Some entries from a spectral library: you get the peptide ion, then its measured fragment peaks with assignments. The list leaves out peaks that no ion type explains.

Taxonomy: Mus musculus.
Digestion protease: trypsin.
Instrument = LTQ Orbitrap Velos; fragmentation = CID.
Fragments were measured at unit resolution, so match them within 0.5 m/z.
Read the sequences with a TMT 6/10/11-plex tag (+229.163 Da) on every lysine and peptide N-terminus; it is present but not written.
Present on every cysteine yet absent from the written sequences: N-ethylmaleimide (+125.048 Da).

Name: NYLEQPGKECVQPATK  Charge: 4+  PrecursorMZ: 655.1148
323.27:0.25 [y4^2]
375.29:0.11 [b4^2]
477.30:0.12 [y2]
507.26:0.10 [b2]
530.35:0.03 [y3-H2O]
548.69:0.28 [y10^3]
581.25:0.15 [y11^3]
620.40:0.12 [b3]
621.46:0.06 [b3 iso1]
627.44:0.15 [y4-H2O]
645.45:0.52 [y4]
646.42:0.28 [y4 iso1]
759.43:0.11 [b9^2]
773.60:0.04 [y5]
871.15:0.15 [y11^2]
873.66:0.10 [b10^2]
877.45:0.28 [b5]
878.46:0.13 [b5 iso1]
923.20:0.28 [b11^2]
987.23:1.00 [b12^2]
ID confidence: 99%

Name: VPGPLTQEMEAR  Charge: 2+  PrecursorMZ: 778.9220
246.14:0.02 [y2]
301.22:0.09 [a1]
329.21:0.19 [b1]
506.16:0.02 [y4]
537.88:0.02 [y9^2]
614.86:0.13 [y11^2]
763.34:0.03 [y6]
1051.48:0.03 [b8]
1074.52:0.03 [y9]
1228.55:1.00 [y11]
1229.54:0.11 [y11 iso1]
1311.62:0.10 [b10]
ID confidence: 99%

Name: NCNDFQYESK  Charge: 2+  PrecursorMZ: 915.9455
344.24:0.07 [b1]
376.29:0.13 [y1]
463.29:0.35 [y2]
464.19:0.10 [y2 iso1]
572.25:0.05 [b2]
592.38:0.13 [y3]
593.44:0.07 [y3 iso1]
686.33:0.08 [b3]
755.37:0.24 [y4]
784.27:0.06 [b4-NH3]
801.31:1.00 [b4]
802.35:0.57 [b4 iso1]
866.43:0.08 [y5-NH3]
883.49:0.10 [y5]
907.83:0.82 [precursor-NH3^2]
948.24:0.11 [b5]
1030.45:0.55 [y6]
1076.42:0.15 [b6]
1145.50:0.06 [y7]
1239.46:0.12 [b7]
1368.51:0.18 [b8]
1438.64:0.05 [b9-NH3]
ID confidence: 99%